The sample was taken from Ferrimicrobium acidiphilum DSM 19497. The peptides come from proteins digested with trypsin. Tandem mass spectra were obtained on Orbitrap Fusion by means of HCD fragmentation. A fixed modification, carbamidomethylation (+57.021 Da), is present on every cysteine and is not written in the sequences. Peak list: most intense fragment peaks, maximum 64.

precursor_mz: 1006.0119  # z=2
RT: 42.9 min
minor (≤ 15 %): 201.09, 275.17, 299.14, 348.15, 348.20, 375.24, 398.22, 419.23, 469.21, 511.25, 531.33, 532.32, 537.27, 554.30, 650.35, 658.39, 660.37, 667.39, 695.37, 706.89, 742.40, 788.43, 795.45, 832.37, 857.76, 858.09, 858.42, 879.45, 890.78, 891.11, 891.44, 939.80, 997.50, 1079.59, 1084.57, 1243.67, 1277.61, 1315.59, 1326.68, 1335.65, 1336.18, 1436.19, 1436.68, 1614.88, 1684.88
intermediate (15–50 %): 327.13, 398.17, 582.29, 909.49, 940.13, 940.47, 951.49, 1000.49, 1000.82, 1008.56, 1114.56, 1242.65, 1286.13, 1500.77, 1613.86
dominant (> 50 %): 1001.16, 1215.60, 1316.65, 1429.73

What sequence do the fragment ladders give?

The precursor at m/z 1006.0119 with charge 2+ has a neutral mass of 2010.009 Da.

Reading the y ions from the C-terminus, with water plus a proton (19.018) as the start:
y? 375.24: +356.22 = an open gap
y? 531.33: +156.09 = maybe R, or G + V; order not shown
y? 660.37: +129.04 = a mass that would fit E
y? 788.43: +128.06 = Q
y? 951.49: +163.06 = Y
y? 1114.56: +163.07 = Y
y? 1215.60: +101.04 = T
y? 1316.65: +101.05 = T
y? 1429.73: +113.08 = L/I
y? 1500.77: +71.04 = A
y? 1613.86: +113.09 = L/I
y? 1684.88: +71.02 = A
Final y -> MH+: 326.14 = a mass that would fit Y + Y

Reading the b ions from the N-terminus, with a proton (1.007) as the start:
b2 327.13: +326.12 = a mass that would fit Y + Y
b3 398.17: +71.04 = A
b4 511.25: +113.08 = L/I
b5 582.29: +71.04 = A
b6 695.37: +113.08 = L/I

Partial sequence: [gap 326.12]ALALTTYYQ[gap 129.04][gap 156.09][gap 356.22]. L = Leu or Ile.

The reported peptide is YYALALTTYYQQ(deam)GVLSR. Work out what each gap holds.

326.12 = YY (calculated 326.127)
129.04 = Q(deam) (calculated 129.043)
156.09 = GV (calculated 156.090)
356.22 = LSR (calculated 356.217)
Peptide mass: 2010.010 Da (calculated).

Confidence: 95%
Peak annotations: a2 at 299.14, b2 at 327.13, y3 at 375.24, b3 at 398.17, YALA internal at 419.23, b4 at 511.25, y5 at 531.33, a5 at 554.30, b5 at 582.29, y6 at 660.37, a6 at 667.39, b6 at 695.37, y7 at 788.43, b8-H2O at 879.45, y8 at 951.49, prec-NH3 2+ at 997.50, y9 at 1114.56, y10 at 1215.60, y11 at 1316.65, y12 at 1429.73, y13 at 1500.77, y14 at 1613.86, y15 at 1684.88